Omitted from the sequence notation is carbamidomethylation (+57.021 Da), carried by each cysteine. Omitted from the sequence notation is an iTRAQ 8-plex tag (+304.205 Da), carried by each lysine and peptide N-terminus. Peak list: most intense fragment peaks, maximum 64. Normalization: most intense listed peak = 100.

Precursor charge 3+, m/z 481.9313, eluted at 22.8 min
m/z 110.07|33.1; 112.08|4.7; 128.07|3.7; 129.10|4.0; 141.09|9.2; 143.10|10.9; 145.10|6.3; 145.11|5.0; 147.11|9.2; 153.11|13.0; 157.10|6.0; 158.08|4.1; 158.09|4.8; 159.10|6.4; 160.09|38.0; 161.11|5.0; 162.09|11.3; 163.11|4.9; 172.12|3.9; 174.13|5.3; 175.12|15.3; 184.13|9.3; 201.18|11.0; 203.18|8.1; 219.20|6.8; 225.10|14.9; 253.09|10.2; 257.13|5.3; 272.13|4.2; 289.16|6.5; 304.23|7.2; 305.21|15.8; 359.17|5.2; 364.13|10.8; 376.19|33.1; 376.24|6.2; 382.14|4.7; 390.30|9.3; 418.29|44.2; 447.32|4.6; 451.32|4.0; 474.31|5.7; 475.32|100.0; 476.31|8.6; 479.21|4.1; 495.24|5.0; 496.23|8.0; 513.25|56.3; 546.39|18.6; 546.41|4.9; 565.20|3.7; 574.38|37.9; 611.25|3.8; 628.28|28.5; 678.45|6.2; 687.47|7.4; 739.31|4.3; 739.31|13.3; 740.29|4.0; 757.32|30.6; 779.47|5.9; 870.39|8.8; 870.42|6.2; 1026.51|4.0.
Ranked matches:
1. LGVIEDHSNR (99%)
Modified residues: only the fixed ones
Bonds covered: 9 of 9
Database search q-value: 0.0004
Organism: Mus musculus
Stretches of unproven order: none
Fragment annotation: 475.32 is b2; 513.25 is y4; 418.29 is b1; 574.38 is b3; 376.19 is y3; 110.07 is immonium H; 757.32 is y6; 628.28 is y5; 546.39 is a3; 175.12 is y1; 225.10 is int. HS; 739.31 is y6-H2O; 364.13 is int. EDH-H2O; 253.09 is int. DH; 390.30 is a1; 870.39 is y7; 496.23 is y4-NH3; 687.47 is b4; 289.16 is y2; 157.10 is int. GV; 257.13 is y4 2+; 359.17 is y3-NH3; 495.24 is y4-H2O; 158.09 is y1-NH3; 382.14 is int. EDH; 112.08 is immonium R-NH3; 447.32 is a2; 272.13 is y2-NH3; 1026.51 is y9; 740.29 is y6-NH3; 129.10 is int. GV-CO; 611.25 is y5-NH3

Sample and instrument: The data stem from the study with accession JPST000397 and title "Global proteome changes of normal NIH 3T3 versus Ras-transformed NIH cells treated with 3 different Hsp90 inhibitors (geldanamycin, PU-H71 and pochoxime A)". Organism of origin: Mus musculus. Cell pellets after 24 h inhibitor or DMSO treatment; tryptic digestion, iTRAQ 8-plex labelling, peptide fractionation, LC-MS/MS on TripleTOF 5600, quantification with ProteinPilot. Sample details: material: cultured fibroblast cells; time: 24 h treatment; medium: DMEM with 10% fetal bovine serum; mixed in run: normal NIH-3T3 and Ras-transformed NIH-3T3 cells treated with vehicle (DMSO), geldanamycin, PU-H71 or pochoxime A. The proteins had been digested by trypsin. Instrument used: TripleTOF 5600.